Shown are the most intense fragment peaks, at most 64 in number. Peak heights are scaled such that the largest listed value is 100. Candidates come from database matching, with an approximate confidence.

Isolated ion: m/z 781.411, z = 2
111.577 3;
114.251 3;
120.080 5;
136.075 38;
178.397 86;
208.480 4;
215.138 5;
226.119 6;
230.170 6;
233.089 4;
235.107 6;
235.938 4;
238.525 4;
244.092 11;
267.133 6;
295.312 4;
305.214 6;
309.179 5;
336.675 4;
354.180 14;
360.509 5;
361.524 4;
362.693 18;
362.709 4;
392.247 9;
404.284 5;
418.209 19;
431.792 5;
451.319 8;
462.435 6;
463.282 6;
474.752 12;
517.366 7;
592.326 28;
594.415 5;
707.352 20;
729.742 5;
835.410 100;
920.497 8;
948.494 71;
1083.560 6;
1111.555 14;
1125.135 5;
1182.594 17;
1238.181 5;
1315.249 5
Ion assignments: y2 +TF (267.13); b1 +[+304.2071]-S (392.25); b2 +A (463.28); b3 +E (592.33); b4 +D (707.35); b5 +Q (835.41); b6 +L (948.49); b7 +Y (1111.56); b8 +A (1182.59); a6 (920.50); a7 (1083.56); int IT (215.14); int YA (235.11); int DQ (244.09); imm F (120.08); imm Y (136.08); whole tag (305.21)
Candidate sequences:
#1 [+304.2071]-SAEDQLYAITF | 0.90
Modifications: a TMTpro tag on the N-terminus
Molecular formula: C65[13C]7H109N13[15N]2O23
Calculated monoisotopic mass: 1560.7996 Da
Share of listed intensity explained: 57%
Cleavages seen: 9 of 10
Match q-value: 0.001
Species: Saccharomyces cerevisiae
Precursor neutral mass: 1560.807 Da

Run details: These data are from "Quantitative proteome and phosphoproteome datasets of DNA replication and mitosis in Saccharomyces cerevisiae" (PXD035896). organism=Saccharomyces cerevisiae. Sample details: strain: W303; material: cells; genotype: wild type; medium: YEPD (yeast extract, peptone, glucose); method: TMT isobaric labelling. The protease here was trypsin. The data were collected using HCD fragmentation.